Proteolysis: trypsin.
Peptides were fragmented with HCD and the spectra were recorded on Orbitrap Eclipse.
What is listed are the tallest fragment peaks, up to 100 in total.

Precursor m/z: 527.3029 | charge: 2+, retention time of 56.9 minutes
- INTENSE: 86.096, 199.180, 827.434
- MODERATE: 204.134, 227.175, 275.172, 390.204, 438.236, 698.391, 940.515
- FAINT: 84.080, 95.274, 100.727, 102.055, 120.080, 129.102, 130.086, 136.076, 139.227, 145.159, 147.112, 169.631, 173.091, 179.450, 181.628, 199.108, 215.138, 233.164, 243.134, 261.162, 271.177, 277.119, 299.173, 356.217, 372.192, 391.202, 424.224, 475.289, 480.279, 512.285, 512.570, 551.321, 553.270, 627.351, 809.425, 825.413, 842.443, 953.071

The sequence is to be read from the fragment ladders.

The precursor ion (m/z 527.3029, charge 2+) has a neutral mass of 1052.591 Da.

y series (read from the C-terminus; start 19.018, water plus a proton):
y1 147.112: +128.094 = K
y2 204.134: +57.022 = G
y3 275.172: +71.038 = A
y4 438.236: +163.064 = Y
y5 551.321: +113.085 = L/I
y6 698.391: +147.070 = F
y7 827.434: +129.043 = E
y8 940.515: +113.081 = L/I
MH+ - last y ion: 113.08 = L/I

Take a proton (1.007) as the start and read the b series from the N-terminus:
b2 227.175: +226.168 = a mass that would fit L/I + L/I
b3 356.217: +129.042 = E

The peptide that matches is ILEFIYAGK, with a calculated mass of 1052.591 Da. Caveat: nothing in these steps tells L from I.

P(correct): 99%
Assignments:
y1+: 147.112
y2+: 204.134
y3+: 275.172
y4+: 438.236
y5+: 551.321
y6+: 698.391
y7+: 827.434
y8+: 940.515
b2+: 227.175
b3+: 356.217
y1-H2O+: 129.102
y1-NH3+: 130.086
y7-H2O+: 809.425
a2+: 199.180
int(LE-CO): 215.138
int(FI-CO): 233.164
int(LE): 243.134
int(FI): 261.162
int(EF): 277.119
int(LEF-H2O): 372.192
int(LEF): 390.204
int(FIY): 424.224
int(EFIY): 553.270
immonium K-NH3: 84.080
immonium L/I: 86.096
immonium E: 102.055
immonium F: 120.080
immonium Y: 136.076